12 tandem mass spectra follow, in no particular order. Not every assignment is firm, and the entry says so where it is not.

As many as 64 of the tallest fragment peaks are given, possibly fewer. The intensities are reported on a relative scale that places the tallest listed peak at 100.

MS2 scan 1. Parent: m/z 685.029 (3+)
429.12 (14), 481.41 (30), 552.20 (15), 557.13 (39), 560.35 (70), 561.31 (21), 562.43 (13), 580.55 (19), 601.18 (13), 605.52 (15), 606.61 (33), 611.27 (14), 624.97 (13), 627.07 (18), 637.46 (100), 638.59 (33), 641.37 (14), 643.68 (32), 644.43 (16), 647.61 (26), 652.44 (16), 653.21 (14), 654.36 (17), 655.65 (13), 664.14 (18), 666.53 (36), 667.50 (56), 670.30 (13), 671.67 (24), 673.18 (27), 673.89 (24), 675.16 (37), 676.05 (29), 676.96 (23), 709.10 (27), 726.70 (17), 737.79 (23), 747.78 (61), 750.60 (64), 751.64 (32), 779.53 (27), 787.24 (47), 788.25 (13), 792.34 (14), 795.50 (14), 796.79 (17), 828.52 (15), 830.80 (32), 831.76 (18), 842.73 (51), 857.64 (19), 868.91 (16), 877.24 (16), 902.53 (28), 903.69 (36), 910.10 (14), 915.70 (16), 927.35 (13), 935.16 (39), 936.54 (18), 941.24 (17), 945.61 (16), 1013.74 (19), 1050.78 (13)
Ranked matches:
#1 SM(ox)IIVPEM(ox)IGSIIGVYNGK, 0.90
Ions assigned: y4 (481.41) | b5 (560.35) | b5 iso1 (561.31) | y5 (580.55) | y6 (637.46) | y6 iso1 (638.59) | b12-H2O²⁺ (643.68) | b12²⁺ (652.44) | b13²⁺ (709.10) | b14²⁺ (737.79) | y14²⁺ (747.78) | y7 (750.60) | y7 iso1 (751.64) | b15²⁺ (787.24) | b16²⁺ (868.91) | y17²⁺ (910.10)

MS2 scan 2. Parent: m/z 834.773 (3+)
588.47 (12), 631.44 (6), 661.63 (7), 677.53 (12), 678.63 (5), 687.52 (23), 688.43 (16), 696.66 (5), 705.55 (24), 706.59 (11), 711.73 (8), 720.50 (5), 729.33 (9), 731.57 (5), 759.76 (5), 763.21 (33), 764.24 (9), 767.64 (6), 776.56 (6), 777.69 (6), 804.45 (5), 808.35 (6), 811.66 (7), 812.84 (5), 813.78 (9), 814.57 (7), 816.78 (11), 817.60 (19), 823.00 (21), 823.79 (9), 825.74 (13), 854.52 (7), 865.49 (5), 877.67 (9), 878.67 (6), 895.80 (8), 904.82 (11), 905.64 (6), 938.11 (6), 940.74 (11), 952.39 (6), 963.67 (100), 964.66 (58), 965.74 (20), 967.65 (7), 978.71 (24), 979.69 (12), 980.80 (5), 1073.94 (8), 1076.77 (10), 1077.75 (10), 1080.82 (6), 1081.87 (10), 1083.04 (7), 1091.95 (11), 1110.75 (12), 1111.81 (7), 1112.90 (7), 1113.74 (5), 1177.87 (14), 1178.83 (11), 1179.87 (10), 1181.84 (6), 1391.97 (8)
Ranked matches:
#1 EGTAQLLQSLAGQNITTVQDLSSK, 0.90
Ions assigned: y6 (677.53) | y6 iso1 (678.63) | y14²⁺ (731.57) | b15²⁺ (763.21) | y7 (776.56) | b16²⁺ (813.78) | y8 (877.67) | y8 iso1 (878.67) | y17²⁺ (895.80) | b18-H2O²⁺ (904.82) | y18²⁺ (952.39) | y9 (978.71) | y9 iso1 (979.69) | b21²⁺ or y10 (1091.95)

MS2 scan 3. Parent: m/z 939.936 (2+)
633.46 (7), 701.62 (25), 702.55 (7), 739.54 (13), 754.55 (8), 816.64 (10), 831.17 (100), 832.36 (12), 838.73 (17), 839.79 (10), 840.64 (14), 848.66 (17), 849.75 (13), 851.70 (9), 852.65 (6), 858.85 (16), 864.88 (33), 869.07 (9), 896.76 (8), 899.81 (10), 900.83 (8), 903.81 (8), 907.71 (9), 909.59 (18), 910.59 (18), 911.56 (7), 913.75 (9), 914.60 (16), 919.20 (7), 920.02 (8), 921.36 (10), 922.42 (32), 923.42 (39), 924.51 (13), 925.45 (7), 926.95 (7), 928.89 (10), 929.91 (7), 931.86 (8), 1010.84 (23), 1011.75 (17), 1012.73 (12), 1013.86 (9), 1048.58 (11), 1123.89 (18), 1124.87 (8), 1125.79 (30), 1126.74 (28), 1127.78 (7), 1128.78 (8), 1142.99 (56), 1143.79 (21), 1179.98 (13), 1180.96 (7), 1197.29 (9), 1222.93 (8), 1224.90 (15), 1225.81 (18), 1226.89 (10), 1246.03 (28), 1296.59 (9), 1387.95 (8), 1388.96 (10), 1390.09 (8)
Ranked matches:
#1 SLGYAYVNYNTGQDASR, 0.99
Ions assigned: y6 (633.46) | b7 (754.55) | y15-H2O²⁺ (831.17) | y8 (848.66) | b8-NH3 (851.70) | b8-NH3 iso1 (852.65) | y16²⁺ (896.76) | y10 (1125.79) | b10-NH3 (1128.78) | y11 (1224.90) | y12 (1387.95)

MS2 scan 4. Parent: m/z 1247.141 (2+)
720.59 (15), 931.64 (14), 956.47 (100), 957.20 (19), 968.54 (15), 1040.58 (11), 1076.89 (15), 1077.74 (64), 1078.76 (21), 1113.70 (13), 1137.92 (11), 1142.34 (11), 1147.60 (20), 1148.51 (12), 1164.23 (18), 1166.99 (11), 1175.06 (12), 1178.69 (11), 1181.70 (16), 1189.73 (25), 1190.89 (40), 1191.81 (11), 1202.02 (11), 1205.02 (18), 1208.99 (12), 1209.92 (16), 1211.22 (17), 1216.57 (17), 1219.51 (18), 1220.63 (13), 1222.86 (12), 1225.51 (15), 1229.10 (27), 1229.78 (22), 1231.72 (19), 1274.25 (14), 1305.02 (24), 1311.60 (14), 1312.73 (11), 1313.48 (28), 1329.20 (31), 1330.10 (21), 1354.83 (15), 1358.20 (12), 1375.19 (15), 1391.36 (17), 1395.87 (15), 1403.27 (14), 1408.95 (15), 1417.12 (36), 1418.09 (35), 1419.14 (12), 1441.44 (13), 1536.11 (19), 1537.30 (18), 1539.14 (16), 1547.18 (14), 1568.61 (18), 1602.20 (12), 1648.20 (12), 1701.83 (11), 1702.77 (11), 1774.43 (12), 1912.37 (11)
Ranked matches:
#1 VELSSTTQTEINLPFITADASGAK, 0.90
Ions assigned: y8 (720.59) | b10 or y21²⁺ (1076.89) | y11 (1077.74) | y11 iso1 (1078.76) | b11 (1189.73) | y12 (1190.89) | y12 iso1 (1191.81) | y13 (1305.02) | b13 (1417.12) | y15 (1547.18) | y16 (1648.20)

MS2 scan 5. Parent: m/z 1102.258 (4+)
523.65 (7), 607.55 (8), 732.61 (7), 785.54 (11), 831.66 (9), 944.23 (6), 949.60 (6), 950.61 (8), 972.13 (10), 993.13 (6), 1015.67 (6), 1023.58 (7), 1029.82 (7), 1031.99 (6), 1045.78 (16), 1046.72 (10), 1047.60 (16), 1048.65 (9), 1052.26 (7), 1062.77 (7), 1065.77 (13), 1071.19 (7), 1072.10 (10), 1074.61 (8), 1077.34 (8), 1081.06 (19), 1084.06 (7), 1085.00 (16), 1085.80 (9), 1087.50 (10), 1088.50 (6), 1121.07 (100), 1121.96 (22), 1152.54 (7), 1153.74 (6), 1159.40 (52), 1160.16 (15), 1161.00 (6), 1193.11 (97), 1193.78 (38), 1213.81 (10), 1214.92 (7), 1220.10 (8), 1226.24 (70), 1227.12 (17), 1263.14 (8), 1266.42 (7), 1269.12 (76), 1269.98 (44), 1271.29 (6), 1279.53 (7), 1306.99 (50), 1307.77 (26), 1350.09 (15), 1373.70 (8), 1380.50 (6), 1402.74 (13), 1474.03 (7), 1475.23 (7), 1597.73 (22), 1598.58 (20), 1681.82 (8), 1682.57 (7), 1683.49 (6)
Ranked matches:
#1 AMSAEIEVTDGPNDEGEM(ox)FTRPGRPNDFLPAPYPNEQAAR, 0.55
Ions assigned: y9²⁺ (523.65) | y11²⁺ (607.55) | b7 (732.61) | y7 (785.54) | b8 (831.66) | y26³⁺ (993.13) | y9 (1045.78) | y9 iso1 (1046.72) | b10 (1047.60) | b10 iso1 (1048.65) | b20²⁺ (1071.19) | y11 (1213.81) | y11 iso1 (1214.92) | b23²⁺ (1226.24) | a14 (1402.74) | y13 (1474.03)

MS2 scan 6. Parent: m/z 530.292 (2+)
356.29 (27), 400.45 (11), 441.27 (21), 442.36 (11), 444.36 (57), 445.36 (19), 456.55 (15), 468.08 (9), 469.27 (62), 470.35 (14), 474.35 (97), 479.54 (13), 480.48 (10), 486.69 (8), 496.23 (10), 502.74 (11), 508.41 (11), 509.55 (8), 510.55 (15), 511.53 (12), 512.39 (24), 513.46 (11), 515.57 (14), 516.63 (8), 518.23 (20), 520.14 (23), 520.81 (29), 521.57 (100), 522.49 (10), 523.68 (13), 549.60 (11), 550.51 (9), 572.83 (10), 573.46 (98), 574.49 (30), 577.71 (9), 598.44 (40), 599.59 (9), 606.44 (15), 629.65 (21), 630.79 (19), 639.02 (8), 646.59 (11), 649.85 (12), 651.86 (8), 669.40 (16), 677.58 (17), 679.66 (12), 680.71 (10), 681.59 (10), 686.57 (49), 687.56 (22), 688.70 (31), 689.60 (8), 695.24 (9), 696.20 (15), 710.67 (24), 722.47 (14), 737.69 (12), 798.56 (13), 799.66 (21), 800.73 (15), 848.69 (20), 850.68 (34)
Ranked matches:
#1 EMIIEPSLK, 0.80
Ions assigned: b3-H2O (356.29) | y4 (444.36) | y4 iso1 (445.36) | b4-H2O (469.27) | b4-H2O iso1 (470.35) | prec-H2O²⁺ (521.57) | y5 (573.46) | y5 iso1 (574.49) | b5-H2O (598.44) | b5-H2O iso1 (599.59) | y6 (686.57) | y6 iso1 (687.56) | y7 (799.66)

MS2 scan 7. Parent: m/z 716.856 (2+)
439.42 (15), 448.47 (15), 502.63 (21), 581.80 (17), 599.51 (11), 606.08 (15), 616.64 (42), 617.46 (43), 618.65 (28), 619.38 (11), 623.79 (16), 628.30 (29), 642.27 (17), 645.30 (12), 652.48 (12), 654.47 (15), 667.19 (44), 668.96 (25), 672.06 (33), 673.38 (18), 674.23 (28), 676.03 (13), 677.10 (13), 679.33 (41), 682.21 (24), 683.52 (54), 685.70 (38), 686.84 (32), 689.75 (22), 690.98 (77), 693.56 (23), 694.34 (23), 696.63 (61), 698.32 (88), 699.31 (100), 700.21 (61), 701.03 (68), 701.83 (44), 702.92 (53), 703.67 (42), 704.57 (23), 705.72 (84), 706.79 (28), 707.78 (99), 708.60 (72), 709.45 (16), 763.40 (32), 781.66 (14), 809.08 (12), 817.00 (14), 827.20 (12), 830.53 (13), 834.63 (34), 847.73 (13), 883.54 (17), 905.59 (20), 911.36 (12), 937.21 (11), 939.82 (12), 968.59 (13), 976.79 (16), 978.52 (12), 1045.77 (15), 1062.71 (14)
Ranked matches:
#1 TAAAAAAAANSNAETK, 0.50
Ions assigned: b8 (599.51) | prec-H2O²⁺ (707.78) | y7 (763.40) | y8 (834.63) | y9 (905.59)

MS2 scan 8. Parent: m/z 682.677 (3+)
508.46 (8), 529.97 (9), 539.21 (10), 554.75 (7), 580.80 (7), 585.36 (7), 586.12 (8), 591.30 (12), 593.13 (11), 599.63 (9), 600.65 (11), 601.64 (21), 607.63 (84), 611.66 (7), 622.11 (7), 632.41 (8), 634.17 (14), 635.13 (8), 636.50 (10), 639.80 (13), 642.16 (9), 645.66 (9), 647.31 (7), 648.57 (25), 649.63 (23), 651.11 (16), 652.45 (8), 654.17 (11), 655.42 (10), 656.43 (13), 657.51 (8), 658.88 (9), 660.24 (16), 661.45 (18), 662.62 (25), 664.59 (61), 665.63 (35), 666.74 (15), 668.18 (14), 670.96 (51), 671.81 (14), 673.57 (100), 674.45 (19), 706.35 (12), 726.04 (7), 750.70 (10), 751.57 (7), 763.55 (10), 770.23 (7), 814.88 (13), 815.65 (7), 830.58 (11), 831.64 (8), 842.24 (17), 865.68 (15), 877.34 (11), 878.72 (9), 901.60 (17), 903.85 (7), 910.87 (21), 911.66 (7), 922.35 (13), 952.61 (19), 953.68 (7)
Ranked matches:
#1 LIHDDKGTTISNDGATIM(ox)K, 0.50
Ions assigned: y4 (508.46) | b11²⁺ (591.30) | y17³⁺ (607.63) | y6 (636.50) | b12²⁺ (648.57) | y16²⁺ (842.24)

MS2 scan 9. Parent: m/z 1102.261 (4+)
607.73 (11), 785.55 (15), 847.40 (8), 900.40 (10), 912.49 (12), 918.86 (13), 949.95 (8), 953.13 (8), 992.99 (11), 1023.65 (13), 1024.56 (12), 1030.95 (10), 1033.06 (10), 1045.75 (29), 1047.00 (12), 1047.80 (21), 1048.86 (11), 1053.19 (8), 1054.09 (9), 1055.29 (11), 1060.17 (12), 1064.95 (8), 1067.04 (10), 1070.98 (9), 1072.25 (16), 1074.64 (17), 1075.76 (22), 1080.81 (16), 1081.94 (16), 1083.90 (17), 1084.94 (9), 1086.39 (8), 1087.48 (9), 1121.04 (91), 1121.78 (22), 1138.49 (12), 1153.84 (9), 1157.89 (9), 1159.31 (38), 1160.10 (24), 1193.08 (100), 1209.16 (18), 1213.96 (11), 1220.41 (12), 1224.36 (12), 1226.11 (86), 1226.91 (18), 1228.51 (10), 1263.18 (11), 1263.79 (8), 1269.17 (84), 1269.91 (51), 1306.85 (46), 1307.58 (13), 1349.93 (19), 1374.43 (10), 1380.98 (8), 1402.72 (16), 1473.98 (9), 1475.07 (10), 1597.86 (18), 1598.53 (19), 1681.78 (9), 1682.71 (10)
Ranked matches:
#1 AMSAEIEVTDGPNDEGEM(ox)FTRPGRPNDFLPAPYPNEQAAR, 0.20
#2 AM(ox)SAEIEVTDGPNDEGEMFTRPGRPNDFLPAPYPNEQAAR, 0.10
The fragments leave the site open.
Ions assigned (first sequence): y11²⁺ (607.73) | y7 (785.55) | y9 (1045.75) | b10 (1047.80) | b10 iso1 (1048.86) | b20²⁺ (1070.98) | y31³⁺ (1159.31) | y11 (1213.96) | y13 (1473.98) | y13 iso1 (1475.07)

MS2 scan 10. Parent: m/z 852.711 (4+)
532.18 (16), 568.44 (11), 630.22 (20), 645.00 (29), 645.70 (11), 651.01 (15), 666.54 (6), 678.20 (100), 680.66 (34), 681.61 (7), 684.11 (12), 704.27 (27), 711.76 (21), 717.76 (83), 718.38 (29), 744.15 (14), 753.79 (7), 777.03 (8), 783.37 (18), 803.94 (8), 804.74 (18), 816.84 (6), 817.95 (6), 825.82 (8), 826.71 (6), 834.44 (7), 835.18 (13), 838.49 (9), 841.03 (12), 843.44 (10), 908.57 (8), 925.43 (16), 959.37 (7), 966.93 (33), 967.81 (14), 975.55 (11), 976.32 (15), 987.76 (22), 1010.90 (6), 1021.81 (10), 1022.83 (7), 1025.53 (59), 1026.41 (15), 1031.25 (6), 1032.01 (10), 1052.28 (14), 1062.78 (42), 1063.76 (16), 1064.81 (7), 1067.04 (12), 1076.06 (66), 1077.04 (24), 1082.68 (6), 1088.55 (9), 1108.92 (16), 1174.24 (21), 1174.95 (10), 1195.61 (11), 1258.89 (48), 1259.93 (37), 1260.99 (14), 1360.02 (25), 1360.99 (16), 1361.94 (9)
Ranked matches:
#1 RQPAGPKPGFIVEGATLETVTPVPYDVVNDLK, 0.90
Ions assigned: y9²⁺ (532.18) | y11²⁺ (630.22) | b19³⁺ (651.01) | y12²⁺ (680.66) | b20³⁺ (684.11) | b14²⁺ or b7-NH3 (718.38) | b15²⁺ (753.79) | b18²⁺ (925.43) | b19-H2O²⁺ or y27³⁺ (966.93) | b19²⁺ (975.55) | y18²⁺ (987.76) | b20²⁺ (1025.53) | y9 (1062.78) | y9 iso1 (1063.76) | b21²⁺ (1076.06) | y11 (1258.89) | y11 iso1 (1259.93) | y12 or b13-H2O (1360.02)

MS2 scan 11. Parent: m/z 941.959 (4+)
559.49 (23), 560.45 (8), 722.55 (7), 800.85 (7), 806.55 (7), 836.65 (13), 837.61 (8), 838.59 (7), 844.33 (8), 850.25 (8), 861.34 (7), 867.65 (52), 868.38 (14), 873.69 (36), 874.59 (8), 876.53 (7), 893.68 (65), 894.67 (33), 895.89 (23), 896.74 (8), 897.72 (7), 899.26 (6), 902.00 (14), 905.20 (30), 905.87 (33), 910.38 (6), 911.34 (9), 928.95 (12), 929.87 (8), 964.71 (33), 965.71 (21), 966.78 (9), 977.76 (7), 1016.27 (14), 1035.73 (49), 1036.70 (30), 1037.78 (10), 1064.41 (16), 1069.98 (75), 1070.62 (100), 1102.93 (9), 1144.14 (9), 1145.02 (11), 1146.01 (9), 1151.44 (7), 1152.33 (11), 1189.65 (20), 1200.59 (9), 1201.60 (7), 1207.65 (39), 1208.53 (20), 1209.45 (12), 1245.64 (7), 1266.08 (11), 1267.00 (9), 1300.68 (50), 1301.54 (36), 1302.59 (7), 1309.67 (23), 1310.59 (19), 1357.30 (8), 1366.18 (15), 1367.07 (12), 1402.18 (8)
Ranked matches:
#1 SLLEEQAVIVGGSNHSHATQDLQDSIAAGNYPEWK, 0.90
Ions assigned: y4 (559.49) | y4 iso1 (560.45) | y5 (722.55) | y6 (836.65) | y6 iso1 (837.61) | y7 (893.68) | y7 iso1 (894.67) | y8 (964.71) | y9 (1035.73) | y9 iso1 (1036.70) | b31³⁺ (1069.98) | b22²⁺ (1144.14) | b24²⁺ (1266.08)

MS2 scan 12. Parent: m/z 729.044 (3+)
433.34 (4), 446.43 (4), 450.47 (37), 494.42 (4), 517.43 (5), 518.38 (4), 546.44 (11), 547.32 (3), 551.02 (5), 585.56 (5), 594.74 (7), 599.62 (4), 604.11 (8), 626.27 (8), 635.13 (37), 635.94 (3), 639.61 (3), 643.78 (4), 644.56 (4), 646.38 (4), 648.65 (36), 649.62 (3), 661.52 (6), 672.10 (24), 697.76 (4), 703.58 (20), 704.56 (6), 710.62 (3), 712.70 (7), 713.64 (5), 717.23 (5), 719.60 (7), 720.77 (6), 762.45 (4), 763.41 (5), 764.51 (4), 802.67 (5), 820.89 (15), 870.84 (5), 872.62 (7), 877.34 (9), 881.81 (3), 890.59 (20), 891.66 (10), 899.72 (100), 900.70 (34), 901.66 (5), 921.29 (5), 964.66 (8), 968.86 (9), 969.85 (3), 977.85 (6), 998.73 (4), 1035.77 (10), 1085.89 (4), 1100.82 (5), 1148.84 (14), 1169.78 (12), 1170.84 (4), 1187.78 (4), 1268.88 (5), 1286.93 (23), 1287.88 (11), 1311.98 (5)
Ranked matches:
#1 GM(ox)EVIDTGAPLSVPVGEATLGR, 0.99
Ions assigned: b4 (433.34) | y4 (446.43) | y9²⁺ (450.47) | y5 (517.43) | b5 (546.44) | b5 iso1 (547.32) | b11²⁺ (551.02) | b13-H2O²⁺ (635.13) | y13²⁺ (648.65) | b6 (661.52) | y7 (703.58) | y7 iso1 (704.56) | y15²⁺ (712.70) | b7 (762.45) | y8 (802.67) | y17²⁺ (820.89) | b9-H2O (872.62) | y18²⁺ (877.34) | b9 (890.59) | b9 iso1 (891.66) | y9 (899.72) | y9 iso1 (900.70) | b19²⁺ (921.29) | b20-H2O²⁺ (968.86) | b20²⁺ (977.85) | y10 (998.73) | y11 (1085.89) | b11 (1100.82) | b12-H2O (1169.78) | b12-H2O iso1 (1170.84) | b12 (1187.78) | b13 (1286.93) | b13 iso1 (1287.88)

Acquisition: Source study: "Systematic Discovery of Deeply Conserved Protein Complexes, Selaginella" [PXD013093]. The sample was obtained from Selaginella moellendorffii. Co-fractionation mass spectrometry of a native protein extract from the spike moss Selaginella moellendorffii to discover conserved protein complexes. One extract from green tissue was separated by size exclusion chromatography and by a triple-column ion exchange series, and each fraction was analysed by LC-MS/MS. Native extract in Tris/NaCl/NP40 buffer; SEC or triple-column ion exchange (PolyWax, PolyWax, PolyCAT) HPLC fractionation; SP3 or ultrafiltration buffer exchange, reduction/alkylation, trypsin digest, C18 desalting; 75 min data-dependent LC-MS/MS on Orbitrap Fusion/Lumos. Proteolytic enzyme: trypsin. The mass spectrometer used for acquisition was Orbitrap Fusion Lumos. Low-resolution MS/MS; allow 0.5 m/z on fragment masses.